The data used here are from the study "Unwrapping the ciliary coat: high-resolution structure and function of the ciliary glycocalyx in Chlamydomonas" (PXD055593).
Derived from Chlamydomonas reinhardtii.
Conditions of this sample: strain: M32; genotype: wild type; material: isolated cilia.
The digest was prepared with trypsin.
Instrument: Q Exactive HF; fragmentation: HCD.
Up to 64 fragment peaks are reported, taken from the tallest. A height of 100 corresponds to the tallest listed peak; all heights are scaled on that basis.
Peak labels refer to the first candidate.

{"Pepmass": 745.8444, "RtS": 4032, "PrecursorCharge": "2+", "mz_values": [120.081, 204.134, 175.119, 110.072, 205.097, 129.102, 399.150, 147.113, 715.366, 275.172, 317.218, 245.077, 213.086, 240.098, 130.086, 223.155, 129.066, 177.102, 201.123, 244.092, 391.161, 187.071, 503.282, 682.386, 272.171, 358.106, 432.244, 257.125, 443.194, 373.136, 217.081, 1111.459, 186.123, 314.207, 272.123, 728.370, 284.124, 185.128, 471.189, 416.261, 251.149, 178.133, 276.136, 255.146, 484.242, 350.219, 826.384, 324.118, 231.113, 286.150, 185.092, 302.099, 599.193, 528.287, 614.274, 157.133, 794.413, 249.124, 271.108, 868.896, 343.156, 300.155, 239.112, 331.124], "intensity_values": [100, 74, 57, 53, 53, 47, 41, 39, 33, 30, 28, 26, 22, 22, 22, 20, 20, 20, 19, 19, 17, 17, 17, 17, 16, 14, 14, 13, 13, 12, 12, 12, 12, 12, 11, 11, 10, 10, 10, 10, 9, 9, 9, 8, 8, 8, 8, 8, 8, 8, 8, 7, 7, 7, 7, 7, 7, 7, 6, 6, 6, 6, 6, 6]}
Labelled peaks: 147.113 -> y1+ +K; 204.134 -> y2+ +G; 317.218 -> y3+ +L; 432.244 -> y4+ +D; 503.282 -> y5+ +A; 715.366 -> y7+ +PD; 205.097 -> b2+ +FG; 276.136 -> b3+ +A; 391.161 -> b4+ +D; 129.102 -> y1-H2O+; 130.086 -> y1-NH3+; 186.123 -> y2-H2O+; 177.102 -> a2+; 244.092 -> internal GAD; 284.124 -> internal PDA; 300.155 -> internal ADL; 302.099 -> internal DAD; 373.136 -> internal DEQ; 399.150 -> internal PDAD; 120.081 -> immonium F
Best hit: FGADEQQPDADLGK
Chance of being right: 99%
Runners-up: none in contention
Modifications: none
Formula: C63H95N17O25
Cleavages seen: 9 of 13
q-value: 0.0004
From protein: EFHB C-terminal EF-hand domain-containing protein (CHLRE_18g749947v5, A0A2K3CNK8)
Location: 283-296
Measured neutral mass: 1489.674 Da